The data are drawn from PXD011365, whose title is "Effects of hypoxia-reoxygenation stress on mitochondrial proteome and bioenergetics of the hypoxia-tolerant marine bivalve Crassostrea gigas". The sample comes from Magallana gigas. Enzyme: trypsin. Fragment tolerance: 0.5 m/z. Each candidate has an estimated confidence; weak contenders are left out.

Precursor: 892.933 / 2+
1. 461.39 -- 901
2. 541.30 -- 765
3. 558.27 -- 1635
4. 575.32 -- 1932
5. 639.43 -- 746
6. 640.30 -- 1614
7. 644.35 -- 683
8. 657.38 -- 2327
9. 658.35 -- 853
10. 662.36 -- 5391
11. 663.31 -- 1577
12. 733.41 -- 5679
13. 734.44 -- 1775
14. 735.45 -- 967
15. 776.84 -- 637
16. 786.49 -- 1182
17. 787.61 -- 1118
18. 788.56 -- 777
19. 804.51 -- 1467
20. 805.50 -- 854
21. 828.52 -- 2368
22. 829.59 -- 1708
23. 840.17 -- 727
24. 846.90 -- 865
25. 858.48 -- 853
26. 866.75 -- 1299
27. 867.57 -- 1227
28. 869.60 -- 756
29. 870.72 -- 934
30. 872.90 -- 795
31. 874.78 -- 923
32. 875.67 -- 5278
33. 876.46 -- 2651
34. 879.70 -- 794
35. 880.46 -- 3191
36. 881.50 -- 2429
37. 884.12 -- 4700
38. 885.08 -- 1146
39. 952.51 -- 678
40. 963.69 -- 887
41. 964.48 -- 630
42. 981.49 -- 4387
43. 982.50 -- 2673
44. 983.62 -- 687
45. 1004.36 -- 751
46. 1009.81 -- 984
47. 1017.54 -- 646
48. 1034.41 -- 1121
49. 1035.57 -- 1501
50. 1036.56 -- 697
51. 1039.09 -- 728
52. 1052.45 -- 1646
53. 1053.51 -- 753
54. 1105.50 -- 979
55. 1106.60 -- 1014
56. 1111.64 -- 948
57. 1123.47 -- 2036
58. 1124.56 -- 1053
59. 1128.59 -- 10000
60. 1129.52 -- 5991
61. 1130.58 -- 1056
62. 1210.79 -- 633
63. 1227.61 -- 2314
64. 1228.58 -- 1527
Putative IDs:
  VDTNQVFTFASNTANR [0.99]
Modifications: none
Chemical formula: C76H117N23O27
Explained intensity: 65%
Bonds covered: 8 of 15
Precursor neutral mass: 1783.851 Da
Fragment matches: 1128.59 y10, 1129.52 y10 M+1, 733.41 y7, 662.36 y6, 884.12 p-H2O++, 981.49 y9, 880.46 y8, 982.50 y9 M+1, 657.38 b6, 1227.61 y11, 1123.47 b10, 575.32 y5, 734.44 y7 M+1, 1052.45 b9, 558.27 b5, 640.30 b6-NH3, 663.31 y6 M+1, 1228.58 y11 M+1, 1035.57 b9-NH3, 804.51 b7, 1124.56 b10 M+1, 1106.60 b10-NH3, 1105.50 b10-H2O, 461.39 y4, 805.50 b7 M+1, 658.35 b6 M+1, 541.30 b5-NH3, 1053.51 b9 M+1, 639.43 b6-H2O, 1036.56 b9-NH3 M+1, 644.35 y6-H2O